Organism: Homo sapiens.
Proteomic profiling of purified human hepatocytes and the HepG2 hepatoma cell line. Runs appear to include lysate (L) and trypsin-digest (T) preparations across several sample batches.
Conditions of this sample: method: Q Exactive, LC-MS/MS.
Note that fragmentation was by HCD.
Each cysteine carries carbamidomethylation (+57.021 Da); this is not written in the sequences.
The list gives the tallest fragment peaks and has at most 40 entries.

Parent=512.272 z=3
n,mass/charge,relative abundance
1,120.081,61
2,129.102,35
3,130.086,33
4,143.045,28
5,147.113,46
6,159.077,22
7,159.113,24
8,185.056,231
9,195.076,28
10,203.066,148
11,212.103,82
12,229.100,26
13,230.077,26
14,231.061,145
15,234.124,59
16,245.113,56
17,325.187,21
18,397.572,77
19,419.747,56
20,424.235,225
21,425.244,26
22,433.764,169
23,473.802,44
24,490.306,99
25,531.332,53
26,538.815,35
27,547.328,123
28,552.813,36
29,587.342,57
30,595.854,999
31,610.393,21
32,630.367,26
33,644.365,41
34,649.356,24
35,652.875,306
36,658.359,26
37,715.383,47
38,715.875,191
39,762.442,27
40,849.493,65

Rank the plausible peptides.
  DDNPNLPRLVRPE: very strong, 99%

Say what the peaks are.
203.066 -> a2, 212.103 -> internal NP, 230.077 -> internal DN, 231.061 -> b2, 245.113 -> y2, 325.187 -> internal PNL, 397.572 -> y10+++, 433.764 -> y7++, 490.306 -> y8++, 538.815 -> y9-NH3++, 547.328 -> y9++, 587.342 -> y10-NH3++, 595.854 -> y10++, 644.365 -> y11-NH3++, 652.875 -> y11++, 849.493 -> y7-NH3